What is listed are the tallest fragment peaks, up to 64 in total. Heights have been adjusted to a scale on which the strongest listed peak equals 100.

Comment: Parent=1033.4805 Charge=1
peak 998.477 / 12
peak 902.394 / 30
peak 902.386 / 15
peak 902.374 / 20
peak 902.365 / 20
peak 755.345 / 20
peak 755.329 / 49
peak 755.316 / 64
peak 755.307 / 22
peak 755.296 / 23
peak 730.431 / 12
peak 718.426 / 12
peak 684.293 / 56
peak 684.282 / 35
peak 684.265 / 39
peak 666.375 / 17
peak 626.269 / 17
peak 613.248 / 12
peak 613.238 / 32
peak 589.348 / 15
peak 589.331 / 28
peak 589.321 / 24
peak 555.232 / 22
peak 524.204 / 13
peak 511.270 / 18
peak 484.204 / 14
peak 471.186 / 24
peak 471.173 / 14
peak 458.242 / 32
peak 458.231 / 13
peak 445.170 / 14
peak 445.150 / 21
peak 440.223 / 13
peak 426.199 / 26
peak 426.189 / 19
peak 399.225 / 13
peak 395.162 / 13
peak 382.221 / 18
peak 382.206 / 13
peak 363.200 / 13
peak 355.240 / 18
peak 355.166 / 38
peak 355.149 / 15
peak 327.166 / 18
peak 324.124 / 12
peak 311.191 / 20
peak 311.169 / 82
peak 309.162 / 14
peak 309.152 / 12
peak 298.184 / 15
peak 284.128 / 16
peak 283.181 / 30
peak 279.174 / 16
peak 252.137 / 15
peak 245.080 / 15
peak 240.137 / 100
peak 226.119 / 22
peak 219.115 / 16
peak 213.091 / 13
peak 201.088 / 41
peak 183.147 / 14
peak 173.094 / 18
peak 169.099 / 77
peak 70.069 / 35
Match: AEEDPAAAFL
Probability correct: 99%
PTMs: none
Monoisotopic mass: 1032.4764 Da
Explained intensity: 17%
Bonds covered: 6 of 9
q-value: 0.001
Source protein: Clathrin light chain B (CLTB, P09497)
Observed mass: 1032.473 Da
Fragment assignments: 173.094 [a2], 201.088 [b2], 279.174 [y2], 445.150 [b4], 524.204 [b5-H2O], 589.331 [y6], 613.248 [b6], 684.282 [b7], 755.316 [b8], 902.386 [b9]

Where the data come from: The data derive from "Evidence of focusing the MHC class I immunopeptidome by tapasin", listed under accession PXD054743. Organism: Homo sapiens. Sample conditions: strain: LCL 721.220; material: B-lymphoblast cell line; genotype: HLA-B*44:05 W147A mutant with tapasin; extract: MHC class I immunoaffinity purified peptides, acid eluted; fraction: 4. The workflow contained no protease digestion step. Which instrument? TripleTOF 5600.